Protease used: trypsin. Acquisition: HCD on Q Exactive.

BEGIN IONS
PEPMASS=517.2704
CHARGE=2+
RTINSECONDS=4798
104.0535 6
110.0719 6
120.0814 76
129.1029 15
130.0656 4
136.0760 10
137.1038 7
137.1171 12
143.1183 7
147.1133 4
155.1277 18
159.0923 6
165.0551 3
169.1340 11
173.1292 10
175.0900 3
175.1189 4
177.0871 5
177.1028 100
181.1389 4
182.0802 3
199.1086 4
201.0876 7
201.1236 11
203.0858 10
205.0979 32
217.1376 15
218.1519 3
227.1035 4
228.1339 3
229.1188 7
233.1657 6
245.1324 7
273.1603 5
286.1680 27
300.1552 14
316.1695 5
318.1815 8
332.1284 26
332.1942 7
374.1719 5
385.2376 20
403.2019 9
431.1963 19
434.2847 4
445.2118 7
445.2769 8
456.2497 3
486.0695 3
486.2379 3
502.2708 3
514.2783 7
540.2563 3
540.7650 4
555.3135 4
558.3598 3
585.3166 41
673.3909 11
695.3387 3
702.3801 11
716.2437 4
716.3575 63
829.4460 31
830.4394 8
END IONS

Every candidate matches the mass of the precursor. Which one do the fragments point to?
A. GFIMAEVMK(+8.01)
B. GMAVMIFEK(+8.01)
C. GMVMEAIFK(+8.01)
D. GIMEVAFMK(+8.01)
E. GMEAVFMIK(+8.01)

It's A: GFIMAEVMK(+8.01). Matched b and y ions: 9 for A, 1 for B, 1 for C, 3 for D and 1 for E.

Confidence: secure, 99%
Interpreted peaks: {"155.1277": "y1", "286.1680": "y2", "385.2376": "y3", "514.2783": "y4", "585.3166": "y5", "716.3575": "y6", "829.4460": "y7", "205.0979": "b2", "318.1815": "b3", "137.1171": "y1-H2O", "177.1028": "a2", "175.0900": "MA-CO internal", "201.0876": "AE internal", "201.1236": "EV-CO internal", "203.0858": "MA internal", "217.1376": "IM-CO internal", "229.1188": "EV internal", "245.1324": "IM internal", "300.1552": "AEV internal", "316.1695": "IMA internal", "332.1284": "MAE internal", "431.1963": "MAEV internal", "445.2118": "IMAE internal", "104.0535": "imm M", "120.0814": "imm F"}